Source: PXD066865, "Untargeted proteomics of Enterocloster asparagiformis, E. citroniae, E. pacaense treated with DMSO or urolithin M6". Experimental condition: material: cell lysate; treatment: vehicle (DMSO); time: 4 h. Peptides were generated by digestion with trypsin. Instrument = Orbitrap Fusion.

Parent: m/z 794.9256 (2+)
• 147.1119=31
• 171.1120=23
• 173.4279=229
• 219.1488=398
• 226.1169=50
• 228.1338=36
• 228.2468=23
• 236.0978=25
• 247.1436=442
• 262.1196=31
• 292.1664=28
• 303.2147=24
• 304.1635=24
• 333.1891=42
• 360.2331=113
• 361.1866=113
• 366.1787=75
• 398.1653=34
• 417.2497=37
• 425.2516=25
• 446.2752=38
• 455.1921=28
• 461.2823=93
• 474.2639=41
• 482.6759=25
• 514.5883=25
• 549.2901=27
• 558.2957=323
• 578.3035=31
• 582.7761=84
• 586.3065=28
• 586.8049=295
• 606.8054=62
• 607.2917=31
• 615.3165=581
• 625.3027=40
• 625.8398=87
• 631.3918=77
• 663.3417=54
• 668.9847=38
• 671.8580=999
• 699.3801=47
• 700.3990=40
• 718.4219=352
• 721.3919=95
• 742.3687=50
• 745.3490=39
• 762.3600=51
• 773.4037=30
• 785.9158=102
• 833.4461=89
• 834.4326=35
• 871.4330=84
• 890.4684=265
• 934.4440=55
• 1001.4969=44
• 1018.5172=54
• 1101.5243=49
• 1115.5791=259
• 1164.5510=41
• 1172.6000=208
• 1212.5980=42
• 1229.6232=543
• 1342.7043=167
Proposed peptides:
1. FVIGGPQGDSGLTGRK (prob. 0.99)
Molecular formula: C69H113N21O22; Mass error: -0.2 ppm; Explained intensity: 80%; Bond coverage: 14 of 15; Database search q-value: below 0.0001; Measured neutral mass: 1587.837 Da; Order not fixed by the main ion series: G11-L12
Interpreted peaks: 147.1119 (y1), 171.1120 (IG internal), 219.1488 (a2), 226.1169 (PQ internal), 228.1338 (IGG internal), 247.1436 (b2), 303.2147 (y2), 360.2331 (b3), 398.1653 (PQGD internal), 417.2497 (b4), 461.2823 (y4), 549.2901 (y11-H2O^2+), 558.2957 (y11^2+), 586.8049 (y12^2+), 606.8054 (y13-NH3^2+), 615.3165 (y13^2+), 631.3918 (y6), 663.3417 (y14-NH3^2+), 671.8580 (y14^2+), 699.3801 (b7), 718.4219 (y7), 721.3919 (y15^2+), 785.9158 (precursor-H2O^2+), 833.4461 (y8), 871.4330 (b9), 890.4684 (y9), 1001.4969 (y10-NH3), 1018.5172 (y10), 1115.5791 (y11), 1172.6000 (y12), 1212.5980 (b13-NH3), 1229.6232 (b13), 1342.7043 (y14)